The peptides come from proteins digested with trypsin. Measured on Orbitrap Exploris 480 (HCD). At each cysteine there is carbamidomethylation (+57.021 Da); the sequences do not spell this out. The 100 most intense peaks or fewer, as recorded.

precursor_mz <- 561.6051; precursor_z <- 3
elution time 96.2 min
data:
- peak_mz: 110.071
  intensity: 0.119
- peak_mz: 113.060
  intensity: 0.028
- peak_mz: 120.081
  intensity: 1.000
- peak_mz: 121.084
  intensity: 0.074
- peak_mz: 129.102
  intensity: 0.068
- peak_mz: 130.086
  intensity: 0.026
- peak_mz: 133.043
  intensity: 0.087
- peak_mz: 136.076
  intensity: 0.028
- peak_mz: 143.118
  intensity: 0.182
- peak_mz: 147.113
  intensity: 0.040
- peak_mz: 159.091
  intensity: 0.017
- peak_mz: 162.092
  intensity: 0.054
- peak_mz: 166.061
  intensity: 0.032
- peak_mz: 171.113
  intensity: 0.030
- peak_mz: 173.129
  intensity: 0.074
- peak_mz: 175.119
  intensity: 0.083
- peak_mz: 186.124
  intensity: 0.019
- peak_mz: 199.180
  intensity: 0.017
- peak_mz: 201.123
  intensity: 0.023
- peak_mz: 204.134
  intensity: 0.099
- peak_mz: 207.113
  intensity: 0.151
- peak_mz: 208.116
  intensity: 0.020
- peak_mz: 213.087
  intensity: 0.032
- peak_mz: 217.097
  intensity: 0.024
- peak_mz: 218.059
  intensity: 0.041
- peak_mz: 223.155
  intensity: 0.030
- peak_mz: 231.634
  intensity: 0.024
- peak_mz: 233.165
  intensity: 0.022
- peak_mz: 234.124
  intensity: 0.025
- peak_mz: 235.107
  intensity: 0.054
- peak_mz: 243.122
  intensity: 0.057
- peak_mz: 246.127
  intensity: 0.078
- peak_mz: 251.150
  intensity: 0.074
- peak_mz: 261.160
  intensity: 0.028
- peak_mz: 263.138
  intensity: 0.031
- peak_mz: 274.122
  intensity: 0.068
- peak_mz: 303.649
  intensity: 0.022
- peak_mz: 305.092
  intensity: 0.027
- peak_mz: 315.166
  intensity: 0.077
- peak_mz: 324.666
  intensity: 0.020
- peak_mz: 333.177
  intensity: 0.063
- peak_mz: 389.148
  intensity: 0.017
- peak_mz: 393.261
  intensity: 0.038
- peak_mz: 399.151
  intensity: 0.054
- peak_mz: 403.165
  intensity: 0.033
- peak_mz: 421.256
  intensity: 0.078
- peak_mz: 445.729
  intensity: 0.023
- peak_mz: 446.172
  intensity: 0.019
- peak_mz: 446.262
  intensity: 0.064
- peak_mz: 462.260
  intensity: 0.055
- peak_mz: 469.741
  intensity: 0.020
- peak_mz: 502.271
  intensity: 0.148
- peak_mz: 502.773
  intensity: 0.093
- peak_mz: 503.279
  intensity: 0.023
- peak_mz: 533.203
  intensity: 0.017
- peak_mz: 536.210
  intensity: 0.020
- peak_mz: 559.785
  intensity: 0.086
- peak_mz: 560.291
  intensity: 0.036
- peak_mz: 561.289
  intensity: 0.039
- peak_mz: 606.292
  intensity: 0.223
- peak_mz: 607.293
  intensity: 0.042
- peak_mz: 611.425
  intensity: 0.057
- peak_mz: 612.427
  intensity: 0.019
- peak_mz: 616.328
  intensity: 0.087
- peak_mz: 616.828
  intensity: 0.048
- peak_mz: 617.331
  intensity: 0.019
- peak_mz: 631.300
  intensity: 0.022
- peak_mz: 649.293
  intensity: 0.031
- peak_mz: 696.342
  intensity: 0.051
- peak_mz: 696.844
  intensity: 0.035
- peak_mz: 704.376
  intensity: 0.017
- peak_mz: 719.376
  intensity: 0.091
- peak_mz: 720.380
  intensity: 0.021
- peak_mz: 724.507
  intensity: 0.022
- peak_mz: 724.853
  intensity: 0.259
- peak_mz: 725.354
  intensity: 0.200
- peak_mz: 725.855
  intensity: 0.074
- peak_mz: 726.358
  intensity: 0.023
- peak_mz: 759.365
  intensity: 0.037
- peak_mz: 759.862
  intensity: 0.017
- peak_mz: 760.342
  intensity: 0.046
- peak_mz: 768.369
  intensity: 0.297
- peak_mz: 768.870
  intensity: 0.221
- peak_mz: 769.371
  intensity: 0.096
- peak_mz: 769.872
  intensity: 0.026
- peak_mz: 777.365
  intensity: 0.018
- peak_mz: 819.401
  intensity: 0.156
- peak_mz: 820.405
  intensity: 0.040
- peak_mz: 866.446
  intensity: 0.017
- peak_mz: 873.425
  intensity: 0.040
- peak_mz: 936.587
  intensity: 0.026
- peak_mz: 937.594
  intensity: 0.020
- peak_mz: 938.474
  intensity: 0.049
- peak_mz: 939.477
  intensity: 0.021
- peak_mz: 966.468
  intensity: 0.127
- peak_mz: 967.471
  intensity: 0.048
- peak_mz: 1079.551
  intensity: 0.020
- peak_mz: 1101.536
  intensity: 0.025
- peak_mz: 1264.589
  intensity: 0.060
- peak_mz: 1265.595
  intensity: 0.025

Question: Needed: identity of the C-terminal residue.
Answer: R, arginine.

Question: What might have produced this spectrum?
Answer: FSGCLDLLEADMRR
How sure: 0.99

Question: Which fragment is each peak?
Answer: 120.081 = F immonium, 121.084 = F immonium M+1, 133.043 = C(cam) immonium, 175.119 = y1, 207.113 = a2, 208.116 = a2 M+1, 217.097 = b2-18, 218.059 = internal GC, 231.634 = y3^2, 235.107 = b2, 274.122 = b3-18, 305.092 = internal SGC, 324.666 = y5^2, 389.148 = internal CLD, 445.729 = y7^2, 446.172 = internal GCLD, 462.260 = y3, 502.271 = y8^2, 502.773 = y8^2 M+1, 503.279 = y8^2 M+2, 559.785 = y9^2, 560.291 = y9^2 M+1, 616.328 = y10^2, 616.828 = y10^2 M+1, 617.331 = y10^2 M+2, 631.300 = y5-17, 696.342 = y11^2, 696.844 = y11^2 M+1, 724.853 = y12^2, 725.354 = y12^2 M+1, 725.855 = y12^2 M+2, 726.358 = y12^2 M+3, 760.342 = y6-17, 768.369 = y13^2, 768.870 = y13^2 M+1, 769.371 = y13^2 M+2, 769.872 = y13^2 M+3, 777.365 = y6, 873.425 = y7-17, 1101.536 = y9-17

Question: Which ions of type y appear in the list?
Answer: y1, y3, y5, y6, y7, y8, y9, y10, y11, y12 and y13.